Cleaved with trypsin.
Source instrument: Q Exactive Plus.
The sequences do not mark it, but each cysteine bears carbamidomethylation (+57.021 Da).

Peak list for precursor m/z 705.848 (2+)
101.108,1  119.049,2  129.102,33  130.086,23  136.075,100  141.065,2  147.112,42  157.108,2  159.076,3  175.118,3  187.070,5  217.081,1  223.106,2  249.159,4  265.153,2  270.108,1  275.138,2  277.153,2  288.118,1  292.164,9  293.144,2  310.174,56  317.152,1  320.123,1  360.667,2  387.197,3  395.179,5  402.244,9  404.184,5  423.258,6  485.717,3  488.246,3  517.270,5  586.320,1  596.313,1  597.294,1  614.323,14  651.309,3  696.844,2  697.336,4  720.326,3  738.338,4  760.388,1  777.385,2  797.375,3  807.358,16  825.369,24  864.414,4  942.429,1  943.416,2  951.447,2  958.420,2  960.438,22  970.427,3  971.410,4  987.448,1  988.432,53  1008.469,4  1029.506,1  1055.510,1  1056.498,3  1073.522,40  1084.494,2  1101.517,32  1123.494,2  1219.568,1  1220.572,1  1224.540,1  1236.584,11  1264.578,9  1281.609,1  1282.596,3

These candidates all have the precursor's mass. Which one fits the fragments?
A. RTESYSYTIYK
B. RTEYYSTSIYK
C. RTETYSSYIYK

Answer: C (RTETYSSYIYK). The counts of b and y ions that match are 7 for A, 7 for B and 13 for C.

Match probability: 0.99
Fragment matches: [(101.11, "imm. K"), (129.10, "y1-H2O"), (130.09, "y1-NH3"), (136.08, "imm. Y"), (147.11, "y1"), (249.16, "int(YI-CO)"), (277.15, "int(YI)"), (292.16, "y2-H2O"), (310.17, "y2"), (317.15, "b5-H2O++"), (360.67, "b6-H2O++"), (387.20, "b3"), (404.18, "b7-H2O++"), (423.26, "y3"), (485.72, "b8-H2O++"), (488.25, "b4"), (586.32, "y4"), (651.31, "b5"), (696.84, "parent-H2O++"), (697.34, "parent-NH3++"), (720.33, "b6-H2O"), (738.34, "b6"), (760.39, "y6"), (797.38, "a7"), (807.36, "b7-H2O"), (825.37, "b7"), (960.44, "a8"), (970.43, "b8-H2O"), (971.41, "b8-NH3"), (988.43, "b8"), (1073.52, "a9"), (1084.49, "b9-NH3"), (1101.52, "b9"), (1236.58, "a10"), (1264.58, "b10")]